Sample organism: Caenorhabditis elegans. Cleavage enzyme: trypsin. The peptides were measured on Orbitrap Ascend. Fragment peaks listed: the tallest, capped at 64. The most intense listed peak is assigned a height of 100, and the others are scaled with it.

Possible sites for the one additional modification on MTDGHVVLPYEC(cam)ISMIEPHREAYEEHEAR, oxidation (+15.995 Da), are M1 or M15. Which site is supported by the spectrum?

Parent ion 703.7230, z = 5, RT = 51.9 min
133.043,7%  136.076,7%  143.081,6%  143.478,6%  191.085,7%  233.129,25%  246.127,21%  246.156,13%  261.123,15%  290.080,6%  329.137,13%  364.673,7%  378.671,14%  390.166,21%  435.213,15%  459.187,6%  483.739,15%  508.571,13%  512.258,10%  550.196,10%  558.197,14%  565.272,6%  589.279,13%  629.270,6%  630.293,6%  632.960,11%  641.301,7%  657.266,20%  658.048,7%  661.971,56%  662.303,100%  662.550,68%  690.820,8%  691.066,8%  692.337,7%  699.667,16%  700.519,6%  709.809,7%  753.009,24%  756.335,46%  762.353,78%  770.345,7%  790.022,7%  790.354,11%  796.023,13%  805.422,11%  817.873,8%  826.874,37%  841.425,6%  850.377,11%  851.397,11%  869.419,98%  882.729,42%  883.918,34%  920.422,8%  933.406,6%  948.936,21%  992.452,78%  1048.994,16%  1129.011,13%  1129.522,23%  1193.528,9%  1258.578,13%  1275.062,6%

Putting the modification on M1 matches y16+++ at 661.971, b8 at 869.419 and y16++ at 992.452; putting it on M15 does not. The position is M1, as in M(ox)TDGHVVLPYEC(cam)ISMIEPHREAYEEHEAR.

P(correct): 99%
Identified fragments: imm C(cam) at 133.04; imm Y at 136.08; internal PY-CO at 233.13; y2 at 246.16; internal PY at 261.12; internal EC(cam) at 290.08; b6++ at 329.14; b7++ at 378.67; internal PYE at 390.17; b8++ at 435.21; b9++ at 483.74; y12+++ at 508.57; y4 at 512.26; internal PYEC(cam) at 550.20; b5 at 558.20; b10++ at 565.27; y14+++ at 589.28; a6 at 629.27; y15+++ at 632.96; y5 at 641.30; b6 at 657.27; y16+++ at 661.97; y16+++ isotope at 662.30; b7-CH4SO at 692.34; y17+++ at 699.67; b12++ at 709.81; y18+++ at 753.01; b7 at 756.34; y12++ at 762.35; y6 at 770.35; y19+++ at 796.02; b8-CH4SO at 805.42; y13-H2O++ at 817.87; y13++ at 826.87; a8 at 841.43; y20+++ at 850.38; b8 at 869.42; y21+++ at 882.73; y22+++ at 920.42; y7 at 933.41; y15++ at 948.94; y16++ at 992.45; y17++ at 1048.99; y18++ at 1129.01; y19++ at 1193.53; b11 at 1258.58; y20++ at 1275.06